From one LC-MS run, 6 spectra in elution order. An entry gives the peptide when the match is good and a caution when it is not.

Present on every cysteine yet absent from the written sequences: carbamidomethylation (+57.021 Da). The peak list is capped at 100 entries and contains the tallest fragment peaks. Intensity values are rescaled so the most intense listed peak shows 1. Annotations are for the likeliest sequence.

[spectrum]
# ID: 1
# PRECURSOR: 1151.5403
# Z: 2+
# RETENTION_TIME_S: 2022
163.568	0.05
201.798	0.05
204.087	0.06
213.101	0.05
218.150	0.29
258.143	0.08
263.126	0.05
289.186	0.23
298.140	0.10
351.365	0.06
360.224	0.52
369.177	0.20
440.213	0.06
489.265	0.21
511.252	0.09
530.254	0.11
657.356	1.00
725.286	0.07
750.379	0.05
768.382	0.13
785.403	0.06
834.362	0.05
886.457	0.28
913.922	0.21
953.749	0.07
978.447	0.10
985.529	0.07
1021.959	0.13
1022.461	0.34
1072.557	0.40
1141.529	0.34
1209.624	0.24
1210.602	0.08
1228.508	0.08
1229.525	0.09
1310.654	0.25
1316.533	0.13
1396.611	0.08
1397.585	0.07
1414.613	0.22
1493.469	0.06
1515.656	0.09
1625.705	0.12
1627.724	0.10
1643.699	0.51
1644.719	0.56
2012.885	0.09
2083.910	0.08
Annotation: y2 218.15, b3 258.14, y3 289.19, internal PAE 298.14, y4 360.22, internal PAEA 369.18, internal PAEAA 440.21, y5 489.27, internal PAEAAA 511.25, y7 657.36, y8-NH3 768.38, y8 785.40, y9 886.46, y18^2+ 913.92, y19^2+ 978.45, y10 985.53, y20^2+ 1021.96, y20^2+ isotope 1022.46, y11 1072.56, parent-H2O^2+ 1141.53, y12 1209.62, b12 1228.51, y13 1310.65, b14-H2O 1396.61, b14-NH3 1397.59, b14 1414.61, b15 1515.66, b16-H2O 1625.71, b16 1643.70
Best candidate: SAVSEGNDTETHSVTQPAEAAAK as its M+2 isotope
Probability correct: 0.99
Explained intensity: 78%
Precursor neutral mass: 2301.066 Da (M+2 peak)
Order not shown by the fragments: S1-V3, G6-E10, P17-A18, A22-K23

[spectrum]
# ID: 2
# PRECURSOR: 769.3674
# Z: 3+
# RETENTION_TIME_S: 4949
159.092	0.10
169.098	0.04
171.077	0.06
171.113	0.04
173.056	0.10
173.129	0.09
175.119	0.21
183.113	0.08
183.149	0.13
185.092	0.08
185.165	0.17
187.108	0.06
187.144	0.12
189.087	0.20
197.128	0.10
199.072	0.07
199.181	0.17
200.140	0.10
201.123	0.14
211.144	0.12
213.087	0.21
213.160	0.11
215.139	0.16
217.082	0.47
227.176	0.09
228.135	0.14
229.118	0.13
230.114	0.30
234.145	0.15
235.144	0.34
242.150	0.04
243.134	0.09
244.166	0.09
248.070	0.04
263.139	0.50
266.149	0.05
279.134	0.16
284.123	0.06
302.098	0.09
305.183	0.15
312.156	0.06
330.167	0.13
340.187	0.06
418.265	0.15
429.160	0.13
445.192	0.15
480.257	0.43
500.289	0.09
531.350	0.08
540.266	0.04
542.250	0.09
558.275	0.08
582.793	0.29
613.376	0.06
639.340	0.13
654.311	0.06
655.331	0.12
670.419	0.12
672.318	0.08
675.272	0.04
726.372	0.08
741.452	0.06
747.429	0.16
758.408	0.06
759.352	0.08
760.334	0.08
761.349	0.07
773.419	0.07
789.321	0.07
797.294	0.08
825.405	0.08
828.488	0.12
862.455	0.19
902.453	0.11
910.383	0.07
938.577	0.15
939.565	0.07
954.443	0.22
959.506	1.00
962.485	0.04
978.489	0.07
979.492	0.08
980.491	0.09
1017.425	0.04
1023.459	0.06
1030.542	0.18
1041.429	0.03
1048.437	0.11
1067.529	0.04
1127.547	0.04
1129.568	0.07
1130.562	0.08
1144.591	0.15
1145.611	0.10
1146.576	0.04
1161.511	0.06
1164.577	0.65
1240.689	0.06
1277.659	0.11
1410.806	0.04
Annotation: a2 189.09, b2-H2O 199.07, y4-NH3^2+ 201.12, b2 217.08, y2 234.15, internal APD 284.12, y3 305.18, b3-H2O 312.16, b3 330.17, y4 418.27, internal PDSE 429.16, b4 445.19, y9^2+ 480.26, y5 531.35, b5-H2O 540.27, internal PDSEI 542.25, b5 558.28, b6-H2O 654.31, internal PDSEIL 655.33, b6 672.32, y7 747.43, b7 759.35, y8 862.46, y9 959.51, y10 1030.54, b9 1048.44, y11 1144.59, b10 1161.51
Best candidate: SELDLNSCELNAPDSEILASK as its M+1 isotope
Probability correct: 0.99
Explained intensity: 37%
Precursor neutral mass: 2305.080 Da (M+1 peak)
Order not shown by the fragments: S1-E2, C8-E9, S15-E16, S20-K21

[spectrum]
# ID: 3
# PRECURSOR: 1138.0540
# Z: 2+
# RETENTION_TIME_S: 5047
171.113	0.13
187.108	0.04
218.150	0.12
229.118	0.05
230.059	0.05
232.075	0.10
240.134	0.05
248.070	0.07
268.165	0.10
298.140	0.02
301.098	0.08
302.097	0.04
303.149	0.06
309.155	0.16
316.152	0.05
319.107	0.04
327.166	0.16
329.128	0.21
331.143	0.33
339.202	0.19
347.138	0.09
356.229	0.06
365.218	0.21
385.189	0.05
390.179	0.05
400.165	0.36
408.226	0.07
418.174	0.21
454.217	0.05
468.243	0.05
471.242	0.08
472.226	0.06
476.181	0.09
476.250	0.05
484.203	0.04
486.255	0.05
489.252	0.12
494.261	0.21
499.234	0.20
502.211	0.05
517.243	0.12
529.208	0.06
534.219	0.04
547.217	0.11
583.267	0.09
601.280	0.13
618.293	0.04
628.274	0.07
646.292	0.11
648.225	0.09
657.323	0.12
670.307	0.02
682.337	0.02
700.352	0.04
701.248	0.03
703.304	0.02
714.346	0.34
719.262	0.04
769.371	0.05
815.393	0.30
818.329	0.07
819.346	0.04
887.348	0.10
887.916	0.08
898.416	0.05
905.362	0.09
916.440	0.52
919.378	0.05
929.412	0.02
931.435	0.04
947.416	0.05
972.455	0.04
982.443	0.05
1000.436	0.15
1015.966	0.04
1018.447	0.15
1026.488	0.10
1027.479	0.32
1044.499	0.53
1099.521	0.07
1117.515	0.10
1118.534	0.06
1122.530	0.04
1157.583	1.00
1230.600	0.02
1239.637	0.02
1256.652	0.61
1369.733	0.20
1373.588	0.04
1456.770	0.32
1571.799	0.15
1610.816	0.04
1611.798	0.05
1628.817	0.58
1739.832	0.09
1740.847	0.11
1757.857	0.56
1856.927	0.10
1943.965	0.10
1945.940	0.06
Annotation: b2 171.11, internal SV 187.11, y2 218.15, internal VE 229.12, internal CS-H2O 230.06, internal AC 232.08, internal CS 248.07, internal SVE-H2O 298.14, internal ACS-H2O 301.10, internal EGD 302.10, a3 303.15, internal SVE 316.15, internal ACS 319.11, internal CSV-H2O 329.13, b3 331.14, internal CSV 347.14, y3 365.22, a4 390.18, b4-H2O 400.17, b4 418.17, internal CSVE 476.18, y4-H2O 476.25, a5 489.25, y4 494.26, b5-H2O 499.23, b5 517.24, a6 618.29, b6-H2O 628.27, b6 646.29, y5 657.32, b7 703.30, y6 714.35, y7 815.39, b8 818.33, b9-H2O 887.35, b9 905.36, y8 916.44, b10-H2O 1000.44, b10 1018.45, y9-H2O 1026.49, y9-NH3 1027.48, y9 1044.50, b11 1117.52, y10 1157.58, b12 1230.60, y11 1256.65, y12 1369.73, y13 1456.77, y14 1571.80, y15-H2O 1610.82, y15-NH3 1611.80, y15 1628.82, y16-H2O 1739.83, y16-H2O isotope 1740.85, y16 1757.86, y17 1856.93, y18 1943.97
Best candidate: VACSVEGDSLVIQTTGYEFAK as its M+1 isotope
Probability correct: 0.99
Explained intensity: 79%
Precursor neutral mass: 2274.093 Da (M+1 peak)
Order not shown by the fragments: V1-A2, A20-K21

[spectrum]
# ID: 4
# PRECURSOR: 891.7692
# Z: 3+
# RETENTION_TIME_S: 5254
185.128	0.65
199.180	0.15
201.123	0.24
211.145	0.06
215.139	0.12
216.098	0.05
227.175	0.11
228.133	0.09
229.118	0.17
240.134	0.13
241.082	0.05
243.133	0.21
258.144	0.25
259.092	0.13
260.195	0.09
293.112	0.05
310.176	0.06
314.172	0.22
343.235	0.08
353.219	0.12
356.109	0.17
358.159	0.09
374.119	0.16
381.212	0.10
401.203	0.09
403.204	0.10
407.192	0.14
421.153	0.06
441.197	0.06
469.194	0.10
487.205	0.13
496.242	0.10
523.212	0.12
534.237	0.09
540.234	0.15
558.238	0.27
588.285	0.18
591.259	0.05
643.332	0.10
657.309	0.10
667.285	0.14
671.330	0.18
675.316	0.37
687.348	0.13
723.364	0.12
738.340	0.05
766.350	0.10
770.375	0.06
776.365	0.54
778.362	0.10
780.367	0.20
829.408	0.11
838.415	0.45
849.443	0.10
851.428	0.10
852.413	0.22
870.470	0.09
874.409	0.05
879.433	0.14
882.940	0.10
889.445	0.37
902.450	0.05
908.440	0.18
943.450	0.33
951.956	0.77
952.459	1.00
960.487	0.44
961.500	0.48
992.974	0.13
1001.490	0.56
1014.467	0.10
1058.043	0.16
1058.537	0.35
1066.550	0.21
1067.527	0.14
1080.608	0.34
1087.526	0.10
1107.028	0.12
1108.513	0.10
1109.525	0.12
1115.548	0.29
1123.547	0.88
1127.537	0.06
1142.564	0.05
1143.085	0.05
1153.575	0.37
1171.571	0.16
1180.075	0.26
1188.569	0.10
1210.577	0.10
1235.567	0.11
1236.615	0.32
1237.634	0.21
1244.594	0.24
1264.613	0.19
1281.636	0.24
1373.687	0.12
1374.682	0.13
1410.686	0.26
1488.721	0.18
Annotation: b2 185.13, internal DL-CO 201.12, internal LT 215.14, internal DL 229.12, internal EE-H2O 241.08, internal LE 243.13, internal EE 259.09, b3 314.17, internal EED-H2O 356.11, internal EDL 358.16, internal EED 374.12, y3 403.20, internal LEED 487.21, b5-H2O 540.23, b5 558.24, y5 588.29, a6 643.33, y6-H2O 657.31, b6 671.33, y6 675.32, y12^2+ 687.35, y7 776.37, y15^2+ 851.43, y8 889.45, y16^2+ 908.44, y9-NH3 943.45, y17^2+ 951.96, y17^2+ isotope 952.46, y9 960.49, y18-NH3^2+ 992.97, y18^2+ 1001.49, y19^2+ 1058.04, y19^2+ isotope 1058.54, y20-NH3^2+ 1107.03, y20^2+ 1115.55, y10 1123.55, y21-NH3^2+ 1171.57, y21^2+ 1180.08, y22-H2O^2+ 1235.57, y11 1236.62, y22^2+ 1244.59, y12 1373.69, y12 isotope 1374.68, y13 1488.72
Best candidate: ALEEDLVSNNVDHIYALTSNANNR as its M+1 isotope
Probability correct: 0.99
Explained intensity: 61%
Precursor neutral mass: 2672.286 Da (M+1 peak)
Order not shown by the fragments: A1-L2, N10-V11, N20-A21, N22-R24

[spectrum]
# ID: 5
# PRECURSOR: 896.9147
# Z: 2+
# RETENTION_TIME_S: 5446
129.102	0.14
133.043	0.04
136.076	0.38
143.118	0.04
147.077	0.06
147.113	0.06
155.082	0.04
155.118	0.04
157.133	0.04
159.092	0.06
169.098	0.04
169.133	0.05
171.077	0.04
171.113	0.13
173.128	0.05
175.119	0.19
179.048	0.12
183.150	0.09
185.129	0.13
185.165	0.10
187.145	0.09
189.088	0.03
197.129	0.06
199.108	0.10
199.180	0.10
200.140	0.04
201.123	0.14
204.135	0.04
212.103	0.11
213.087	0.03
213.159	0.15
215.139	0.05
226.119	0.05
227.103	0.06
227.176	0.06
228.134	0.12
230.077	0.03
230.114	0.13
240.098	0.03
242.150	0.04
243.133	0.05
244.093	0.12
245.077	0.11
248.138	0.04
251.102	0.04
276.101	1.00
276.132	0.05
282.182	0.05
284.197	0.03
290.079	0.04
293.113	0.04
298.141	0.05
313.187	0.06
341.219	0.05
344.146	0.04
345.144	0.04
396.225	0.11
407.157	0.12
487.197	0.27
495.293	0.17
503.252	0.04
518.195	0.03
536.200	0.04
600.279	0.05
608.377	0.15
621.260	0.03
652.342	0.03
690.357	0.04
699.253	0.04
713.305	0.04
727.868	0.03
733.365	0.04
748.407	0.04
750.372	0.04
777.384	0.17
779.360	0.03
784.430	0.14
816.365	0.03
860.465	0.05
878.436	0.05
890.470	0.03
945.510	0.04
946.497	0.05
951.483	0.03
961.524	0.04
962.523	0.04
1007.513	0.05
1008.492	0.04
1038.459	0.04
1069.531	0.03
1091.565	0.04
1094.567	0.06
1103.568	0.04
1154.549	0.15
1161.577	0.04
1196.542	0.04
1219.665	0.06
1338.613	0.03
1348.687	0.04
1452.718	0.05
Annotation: imm C(cam) 133.04, imm Y 136.08, y1 179.05, y2 276.10, b2 293.11, internal LQV 341.22, internal PGLQ 396.23, b3 407.16, y4 487.20, internal PGLQV 495.29, b4 536.20, y5 600.28, internal PGLQVL 608.38, y10 1094.57
Best candidate: YENEYPGLQVLPNPC
Probability correct: 0.99
Explained intensity: 33%
Precursor neutral mass: 1791.815 Da
Order not shown by the fragments: Y1-E2, P6-V10, P12-N13

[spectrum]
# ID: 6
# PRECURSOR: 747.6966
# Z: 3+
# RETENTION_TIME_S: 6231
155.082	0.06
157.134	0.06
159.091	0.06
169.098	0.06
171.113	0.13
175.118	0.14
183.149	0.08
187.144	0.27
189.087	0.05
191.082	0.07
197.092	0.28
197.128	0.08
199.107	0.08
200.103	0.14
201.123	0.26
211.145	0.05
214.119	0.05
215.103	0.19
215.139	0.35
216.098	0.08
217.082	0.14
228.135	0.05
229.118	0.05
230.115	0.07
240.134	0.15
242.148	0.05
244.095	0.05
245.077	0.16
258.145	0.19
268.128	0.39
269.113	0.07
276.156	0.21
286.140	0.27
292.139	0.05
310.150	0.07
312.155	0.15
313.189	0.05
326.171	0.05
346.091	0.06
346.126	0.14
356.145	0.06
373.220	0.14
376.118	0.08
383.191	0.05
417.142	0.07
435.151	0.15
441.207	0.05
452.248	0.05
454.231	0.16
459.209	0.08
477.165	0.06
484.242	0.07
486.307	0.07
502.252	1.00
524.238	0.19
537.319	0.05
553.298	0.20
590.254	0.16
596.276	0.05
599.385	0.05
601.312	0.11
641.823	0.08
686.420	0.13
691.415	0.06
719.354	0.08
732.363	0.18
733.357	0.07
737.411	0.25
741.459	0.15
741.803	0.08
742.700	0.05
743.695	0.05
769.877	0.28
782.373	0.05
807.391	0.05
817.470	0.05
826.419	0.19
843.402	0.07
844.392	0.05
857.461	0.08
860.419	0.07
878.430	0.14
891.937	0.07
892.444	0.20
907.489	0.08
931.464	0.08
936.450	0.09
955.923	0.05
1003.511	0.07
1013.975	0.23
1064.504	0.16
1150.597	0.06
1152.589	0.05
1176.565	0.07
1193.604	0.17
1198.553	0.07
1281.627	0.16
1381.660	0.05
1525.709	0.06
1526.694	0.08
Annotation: none
Best candidate: unassigned
Precursor neutral mass: 2240.068 Da

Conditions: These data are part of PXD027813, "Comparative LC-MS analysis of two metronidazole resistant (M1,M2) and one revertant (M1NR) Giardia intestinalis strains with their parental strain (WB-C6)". This one is from Giardia lamblia ATCC 50803. Sample conditions: material: trophozoite cells; medium: TYI-S-33; strain: WB-C6; genotype: parental, metronidazole sensitive. Proteins were subjected to digestion with trypsin. For these measurements the instrument was Q Exactive Plus and fragmentation was done by HCD.